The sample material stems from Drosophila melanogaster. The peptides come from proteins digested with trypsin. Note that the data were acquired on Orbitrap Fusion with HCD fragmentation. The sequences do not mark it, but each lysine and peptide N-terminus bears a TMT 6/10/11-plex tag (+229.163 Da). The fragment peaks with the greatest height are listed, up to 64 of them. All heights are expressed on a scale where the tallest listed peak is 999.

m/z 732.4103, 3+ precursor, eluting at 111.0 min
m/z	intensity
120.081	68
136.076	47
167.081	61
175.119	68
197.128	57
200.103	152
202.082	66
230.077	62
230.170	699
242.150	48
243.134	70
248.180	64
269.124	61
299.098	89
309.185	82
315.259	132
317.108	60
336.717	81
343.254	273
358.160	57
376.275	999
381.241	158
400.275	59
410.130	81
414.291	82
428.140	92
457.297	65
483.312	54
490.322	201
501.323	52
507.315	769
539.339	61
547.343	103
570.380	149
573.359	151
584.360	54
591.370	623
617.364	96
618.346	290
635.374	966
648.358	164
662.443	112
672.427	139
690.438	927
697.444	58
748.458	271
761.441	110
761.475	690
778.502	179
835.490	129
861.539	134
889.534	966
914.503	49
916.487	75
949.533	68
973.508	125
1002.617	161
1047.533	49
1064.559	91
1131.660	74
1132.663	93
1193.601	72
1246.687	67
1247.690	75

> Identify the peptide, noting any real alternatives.
IFTVAQIEDNSIQMK
Posterior probability: 99%
Competing matches: none close

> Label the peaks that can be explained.
ion	m/z
y1	376.275
b6	889.534
y3	635.374
b4	690.438
y2	507.315
tag ion	230.170
b5	761.475
b3	591.370
y3-NH3	618.346
b1	343.254
y4	748.458
b2	490.322
b7	1002.617
int(AQ)	200.103
b3-H2O	573.359
b4-H2O	672.427
a6	861.539
a1	315.259
y5	835.490
a4	662.443
y3-H2O	617.364
b8 isotope	1132.663
y7	1064.559
int(DNS-H2O)	299.098
b9 isotope	1247.690
b8	1131.660
y8	1193.601
int(IE)	243.134
y6	949.533
F immonium	120.081
b9	1246.687
int(NS)	202.082
int(DN)	230.077
int(DNS)	317.108
int(IED)	358.160
y7-NH3	1047.533
int(QI)	242.150

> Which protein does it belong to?
Kazachoc, isoform G (kcc, A0A0B4LGD3), residues 836 to 850.